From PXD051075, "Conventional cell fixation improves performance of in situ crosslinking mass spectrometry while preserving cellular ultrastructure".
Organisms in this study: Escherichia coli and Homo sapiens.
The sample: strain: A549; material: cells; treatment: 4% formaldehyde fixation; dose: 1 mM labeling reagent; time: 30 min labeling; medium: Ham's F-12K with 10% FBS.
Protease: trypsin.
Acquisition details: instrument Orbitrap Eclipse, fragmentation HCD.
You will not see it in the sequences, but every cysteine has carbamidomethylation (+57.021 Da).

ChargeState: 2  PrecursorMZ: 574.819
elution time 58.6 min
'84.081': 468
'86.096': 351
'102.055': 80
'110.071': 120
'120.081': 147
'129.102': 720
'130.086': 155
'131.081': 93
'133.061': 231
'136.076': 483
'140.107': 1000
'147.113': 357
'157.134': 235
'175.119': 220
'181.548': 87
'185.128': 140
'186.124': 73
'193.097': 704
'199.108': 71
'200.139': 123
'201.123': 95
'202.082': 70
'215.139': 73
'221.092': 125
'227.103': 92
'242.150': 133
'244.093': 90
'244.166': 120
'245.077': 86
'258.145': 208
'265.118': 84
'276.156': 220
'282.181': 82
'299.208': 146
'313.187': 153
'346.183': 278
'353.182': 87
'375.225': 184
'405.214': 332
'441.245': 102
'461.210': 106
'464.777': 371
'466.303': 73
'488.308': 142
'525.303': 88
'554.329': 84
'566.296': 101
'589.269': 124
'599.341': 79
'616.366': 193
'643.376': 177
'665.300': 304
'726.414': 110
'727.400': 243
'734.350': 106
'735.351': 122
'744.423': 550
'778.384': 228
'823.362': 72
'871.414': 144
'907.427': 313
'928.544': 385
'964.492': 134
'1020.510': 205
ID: GYK(+56.03)QQLVEK - high, 90%
Chemical formula: C52H85N13O16; Monoisotopic mass: 1147.6237 Da; Intensity explained: 53%; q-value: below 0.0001; Protein match: Cell division cycle and apoptosis regulator protein 1 (CCAR1, Q8IX12); Residues: 592-600
Explained peaks:
mz,ion
129.102,y1-H2O
193.097,a2
744.423,y6
136.076,immonium Y
84.081,immonium K-NH3
928.544,y7
464.777,y7^2+
147.113,y1
86.096,immonium L/I
405.214,b3
727.400,y6-NH3
276.156,y2
258.145,y2-H2O
616.366,y5
375.225,y3
130.086,y1-NH3
313.187,int(K(+56.03)Q)
488.308,y4
242.150,int(QL)
221.092,b2
726.414,y6-H2O
441.245,int(K(+56.03)QQ)
554.329,int(K(+56.03)QQL)
102.055,immonium E
599.341,y5-NH3